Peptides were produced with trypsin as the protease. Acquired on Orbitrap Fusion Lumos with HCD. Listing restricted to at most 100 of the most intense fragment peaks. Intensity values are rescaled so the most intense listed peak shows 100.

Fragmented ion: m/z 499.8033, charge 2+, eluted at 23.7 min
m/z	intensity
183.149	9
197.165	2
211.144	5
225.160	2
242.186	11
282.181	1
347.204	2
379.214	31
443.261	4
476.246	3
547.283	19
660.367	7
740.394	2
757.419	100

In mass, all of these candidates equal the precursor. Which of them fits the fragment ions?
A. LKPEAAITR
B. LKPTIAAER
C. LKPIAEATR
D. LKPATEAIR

LKPIAEATR, option C. The counts of b and y ions that match are 5 for A, 5 for B, 8 for C and 5 for D.

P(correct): 0.99
Matched peaks:
int(PI-28)	183.15
int(PI)	211.14
b2-17	225.16
b2	242.19
int(PIA)	282.18
y3	347.20
y7^2	379.21
y8^2	443.26
y4	476.25
y5	547.28
y6	660.37
y7-17	740.39
y7	757.42